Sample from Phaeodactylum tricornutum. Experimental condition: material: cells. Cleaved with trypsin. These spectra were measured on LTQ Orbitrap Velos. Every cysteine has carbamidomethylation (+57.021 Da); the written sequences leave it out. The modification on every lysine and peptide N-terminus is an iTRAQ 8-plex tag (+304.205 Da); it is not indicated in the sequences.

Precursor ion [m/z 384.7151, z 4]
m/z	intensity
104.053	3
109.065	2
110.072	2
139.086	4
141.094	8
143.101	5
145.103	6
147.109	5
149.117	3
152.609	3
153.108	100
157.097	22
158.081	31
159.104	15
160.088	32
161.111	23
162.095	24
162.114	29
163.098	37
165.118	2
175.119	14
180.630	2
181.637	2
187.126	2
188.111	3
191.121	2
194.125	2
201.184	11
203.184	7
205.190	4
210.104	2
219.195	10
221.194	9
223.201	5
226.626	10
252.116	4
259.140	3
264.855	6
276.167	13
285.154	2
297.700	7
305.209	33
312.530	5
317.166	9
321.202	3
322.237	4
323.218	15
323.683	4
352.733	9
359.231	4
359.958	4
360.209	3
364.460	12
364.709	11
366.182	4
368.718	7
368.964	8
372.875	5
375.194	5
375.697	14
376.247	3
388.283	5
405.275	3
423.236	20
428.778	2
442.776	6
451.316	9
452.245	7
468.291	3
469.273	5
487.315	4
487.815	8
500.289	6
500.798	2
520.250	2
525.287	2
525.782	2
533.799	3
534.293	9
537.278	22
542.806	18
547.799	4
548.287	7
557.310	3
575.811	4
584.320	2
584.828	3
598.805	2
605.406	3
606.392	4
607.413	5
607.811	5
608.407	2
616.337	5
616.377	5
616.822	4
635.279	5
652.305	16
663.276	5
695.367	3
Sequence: M(ox)KDNFTR
How sure: 99%
Other contenders: n/a
Modified residues: oxidation on M1
Elemental formula: C52[13C]14H110N18[15N]2O19S
Calculated mass: 1534.8387 Da
Mass error: -4.8 ppm
Explained intensity: 18%
Protein match: Acyl carrier protein (acpP, A0T0F8)
Stretches of unproven order: none
Identified fragments: immonium M at 104.053, y1 at 175.119, y2-NH3 at 259.140, y2 at 276.167, precursor-CH4SO 4+ at 368.718, y3 at 423.236, b2 2+ at 442.776, b1 at 452.245, b3 2+ at 500.289, y4-NH3 at 520.250, y6-H2O 2+ at 533.799, y6-NH3 2+ at 534.293, y4 at 537.278, y6 2+ at 542.806, b4 2+ at 557.310, y5-NH3 at 635.279, y5 at 652.305